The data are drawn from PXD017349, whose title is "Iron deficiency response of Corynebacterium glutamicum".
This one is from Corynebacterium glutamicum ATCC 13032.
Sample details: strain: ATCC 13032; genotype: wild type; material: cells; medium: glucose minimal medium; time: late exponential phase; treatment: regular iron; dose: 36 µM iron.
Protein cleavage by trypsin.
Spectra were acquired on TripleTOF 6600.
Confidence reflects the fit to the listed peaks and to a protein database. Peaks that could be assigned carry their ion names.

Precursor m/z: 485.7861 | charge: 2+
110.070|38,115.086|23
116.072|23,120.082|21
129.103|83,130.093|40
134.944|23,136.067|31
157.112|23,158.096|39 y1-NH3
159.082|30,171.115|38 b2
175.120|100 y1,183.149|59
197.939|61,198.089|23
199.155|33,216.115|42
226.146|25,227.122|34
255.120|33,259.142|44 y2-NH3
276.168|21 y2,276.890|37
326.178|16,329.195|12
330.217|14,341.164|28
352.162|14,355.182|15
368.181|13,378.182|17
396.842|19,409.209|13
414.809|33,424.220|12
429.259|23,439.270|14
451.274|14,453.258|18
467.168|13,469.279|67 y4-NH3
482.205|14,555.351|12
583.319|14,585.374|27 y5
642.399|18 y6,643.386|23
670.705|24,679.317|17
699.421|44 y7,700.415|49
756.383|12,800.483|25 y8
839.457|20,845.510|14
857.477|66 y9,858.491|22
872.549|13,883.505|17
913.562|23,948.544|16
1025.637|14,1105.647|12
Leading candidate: LGTGGVPLTR (secure, 99%)
Modified residues: none; Mass error: -3.2 ppm; Matched intensity: 28%; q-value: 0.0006; Taxon: Corynebacterium glutamicum; Precursor neutral mass: 969.558 Da